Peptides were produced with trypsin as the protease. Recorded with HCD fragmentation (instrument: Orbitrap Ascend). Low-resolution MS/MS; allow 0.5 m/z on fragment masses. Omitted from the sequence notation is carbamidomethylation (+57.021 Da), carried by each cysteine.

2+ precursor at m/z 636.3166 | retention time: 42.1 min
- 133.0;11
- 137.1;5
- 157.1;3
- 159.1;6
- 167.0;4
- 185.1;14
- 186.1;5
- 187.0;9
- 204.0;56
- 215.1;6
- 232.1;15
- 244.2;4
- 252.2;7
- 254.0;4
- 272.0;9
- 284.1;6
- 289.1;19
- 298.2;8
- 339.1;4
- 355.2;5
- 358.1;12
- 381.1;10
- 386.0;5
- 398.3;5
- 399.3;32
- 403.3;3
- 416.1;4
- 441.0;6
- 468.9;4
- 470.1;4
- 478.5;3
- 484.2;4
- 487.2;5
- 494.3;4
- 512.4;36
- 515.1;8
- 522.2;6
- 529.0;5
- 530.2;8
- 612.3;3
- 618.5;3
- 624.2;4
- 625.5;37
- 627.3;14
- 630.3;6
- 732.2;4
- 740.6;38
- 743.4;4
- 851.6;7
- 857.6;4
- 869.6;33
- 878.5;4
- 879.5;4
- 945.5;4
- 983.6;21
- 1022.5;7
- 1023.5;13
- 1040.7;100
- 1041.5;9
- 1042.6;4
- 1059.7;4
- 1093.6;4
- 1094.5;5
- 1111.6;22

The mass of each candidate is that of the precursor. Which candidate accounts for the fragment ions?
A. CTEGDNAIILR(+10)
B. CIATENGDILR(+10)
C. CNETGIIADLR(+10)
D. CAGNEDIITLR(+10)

D
Matched ions (b and y): 5 for A, 3 for B, 4 for C and 13 for D.

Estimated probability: 99%
Annotated peaks: {"a1": 133.0, "y1": 185.1, "a2": 204.0, "b2": 232.1, "b3": 289.1, "y2": 298.2, "y3": 399.3, "b4": 403.3, "y4-H2O": 494.3, "y4": 512.4, "b5-NH3": 515.1, "y5": 625.5, "precursor-H2O^2": 627.3, "y6": 740.6, "y7-H2O": 851.6, "y7": 869.6, "y8": 983.6, "y9-H2O": 1022.5, "y9-NH3": 1023.5, "y9": 1040.7, "y9 13C": 1041.5, "y10-H2O": 1093.6, "y10-NH3": 1094.5, "y10": 1111.6}